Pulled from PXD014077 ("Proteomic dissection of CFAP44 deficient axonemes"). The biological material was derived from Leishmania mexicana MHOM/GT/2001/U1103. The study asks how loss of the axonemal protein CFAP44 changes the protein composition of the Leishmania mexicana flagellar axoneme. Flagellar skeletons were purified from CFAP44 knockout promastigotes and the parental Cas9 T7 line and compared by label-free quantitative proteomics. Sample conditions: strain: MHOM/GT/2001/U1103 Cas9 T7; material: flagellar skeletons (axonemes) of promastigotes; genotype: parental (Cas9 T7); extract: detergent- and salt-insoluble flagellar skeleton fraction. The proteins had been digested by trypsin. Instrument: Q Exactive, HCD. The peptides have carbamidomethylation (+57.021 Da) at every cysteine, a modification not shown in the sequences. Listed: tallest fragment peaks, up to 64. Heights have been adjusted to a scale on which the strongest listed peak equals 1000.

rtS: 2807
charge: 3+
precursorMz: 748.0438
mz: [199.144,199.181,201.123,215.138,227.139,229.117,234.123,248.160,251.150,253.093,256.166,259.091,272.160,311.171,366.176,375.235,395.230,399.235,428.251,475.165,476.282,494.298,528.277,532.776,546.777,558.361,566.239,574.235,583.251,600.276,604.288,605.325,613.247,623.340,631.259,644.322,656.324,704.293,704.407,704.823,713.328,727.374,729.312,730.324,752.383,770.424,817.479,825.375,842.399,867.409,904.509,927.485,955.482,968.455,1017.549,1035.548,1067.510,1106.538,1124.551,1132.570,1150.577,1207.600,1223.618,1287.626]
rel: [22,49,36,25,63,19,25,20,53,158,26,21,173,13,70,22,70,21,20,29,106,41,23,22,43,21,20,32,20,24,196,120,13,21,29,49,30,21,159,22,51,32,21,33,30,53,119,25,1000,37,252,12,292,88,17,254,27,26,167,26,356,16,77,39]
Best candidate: IEREQADIHDMSLVETSLR, 99%
Elemental formula: C93H156N28O34S
Theoretical neutral mass: 2241.1059 Da
Share of listed intensity explained: 68%
Cleavages seen: 12 of 18
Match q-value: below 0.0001
Measured neutral mass: 2241.110 Da
Peaks accounted for: 375.235 [y_3+], 476.282 [y_4+], 605.325 [y_5+], 817.479 [y_7+], 904.509 [y_8+], 1035.548 [y_9+], 1150.577 [y_10+], 1287.626 [y_11+], 644.322 [y_11++], 399.235 [b_3+], 528.277 [b_4+], 727.374 [b_6+], 842.399 [b_7+], 955.482 [b_8+], 546.777 [b_9++], 604.288 [b_10++], 713.328 [b_12++], 1017.549 [y_9-H2O+], 1132.570 [y_10-H2O+], 825.375 [b_7-NH3+], 215.138 [a_2+], 927.485 [a_8+], 201.123 [int SL], 229.117 [int DI], 251.150 [int IH], 253.093 [int HD], 366.176 [int DIH]